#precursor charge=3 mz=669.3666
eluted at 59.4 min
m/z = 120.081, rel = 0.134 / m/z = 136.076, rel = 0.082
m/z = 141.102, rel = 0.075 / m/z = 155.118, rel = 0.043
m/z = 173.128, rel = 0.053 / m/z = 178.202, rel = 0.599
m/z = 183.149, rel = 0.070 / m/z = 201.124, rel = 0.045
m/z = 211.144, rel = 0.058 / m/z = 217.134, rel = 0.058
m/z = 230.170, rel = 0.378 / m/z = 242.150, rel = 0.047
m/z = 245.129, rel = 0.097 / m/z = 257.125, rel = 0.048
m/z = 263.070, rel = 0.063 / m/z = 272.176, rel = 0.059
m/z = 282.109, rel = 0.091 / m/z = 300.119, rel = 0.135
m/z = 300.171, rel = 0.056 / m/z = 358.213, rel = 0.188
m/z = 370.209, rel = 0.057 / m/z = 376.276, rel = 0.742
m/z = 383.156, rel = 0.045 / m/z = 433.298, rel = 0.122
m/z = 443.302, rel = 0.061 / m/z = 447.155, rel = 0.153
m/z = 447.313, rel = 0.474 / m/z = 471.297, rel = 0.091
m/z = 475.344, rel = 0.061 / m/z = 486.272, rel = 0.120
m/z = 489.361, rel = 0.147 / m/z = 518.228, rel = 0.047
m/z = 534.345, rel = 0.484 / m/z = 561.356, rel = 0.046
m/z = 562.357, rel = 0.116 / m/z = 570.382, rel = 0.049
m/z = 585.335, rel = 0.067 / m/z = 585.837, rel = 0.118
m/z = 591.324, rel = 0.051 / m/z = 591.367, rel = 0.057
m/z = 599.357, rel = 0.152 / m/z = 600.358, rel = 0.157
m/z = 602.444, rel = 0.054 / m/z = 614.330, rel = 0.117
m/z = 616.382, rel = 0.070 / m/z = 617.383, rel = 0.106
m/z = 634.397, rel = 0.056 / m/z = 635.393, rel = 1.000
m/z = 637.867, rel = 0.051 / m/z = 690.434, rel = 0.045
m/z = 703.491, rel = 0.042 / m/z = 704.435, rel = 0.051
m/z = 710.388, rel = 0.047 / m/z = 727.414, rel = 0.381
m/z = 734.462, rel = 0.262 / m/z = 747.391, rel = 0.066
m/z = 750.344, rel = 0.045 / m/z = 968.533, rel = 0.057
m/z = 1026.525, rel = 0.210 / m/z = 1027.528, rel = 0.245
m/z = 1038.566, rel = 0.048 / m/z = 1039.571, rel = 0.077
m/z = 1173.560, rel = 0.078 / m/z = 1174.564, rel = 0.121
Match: LPFLQQPSDM[+15.9949]VVTSAK[+229.1629]
Assignment confidence: 98%
Lower-ranked matches: n/a
PTMs: oxidation on M10 and a TMT 6/10/11-plex tag on K16
Backbone bonds with an ion: 12 of 15
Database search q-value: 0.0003
Protein's organism: Mus musculus
Observed mass: 2005.078 Da
Peak annotations: y4 at 635.393, y1 at 376.276, y3 at 534.345, y2 at 447.313, b6 at 727.414, cleaved tag at 230.170, y5 at 734.462, b9+i at 1027.528, b9 at 1026.525, b3 at 358.213, int(PSDM[+15.9949]) at 447.155, b5 at 599.357, int(PSD) at 300.119, F immonium at 120.081, int(PFLQ) at 486.272, int(PFLQQ) at 614.330, y4-18 at 617.383, int(PF) at 245.129, b4 at 471.297, int(PSD-18) at 282.109, b10 at 1173.560, a2 at 183.149, int(DM[+15.9949]) at 263.070, a4 at 443.302, b2 at 211.144, int(PF-28) at 217.134, int(LQQ) at 370.209, int(VT-28) at 173.128, int(QQ) at 257.125, int(LQ) at 242.150, b6-17 at 710.388, int(VT) at 201.124

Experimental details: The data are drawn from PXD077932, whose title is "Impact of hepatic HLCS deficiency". Derived from Mus musculus. Conditions of this sample: run type: fraction series; material: liver; genotype: Hlcs floxed; time: 24 h fasted; tmt mix: eGFP-injected control and iCre-injected Hlcs liver knockout; fraction: 5. The peptides come from proteins digested with trypsin. The spectra come from Orbitrap Fusion Lumos, and fragmentation was by HCD.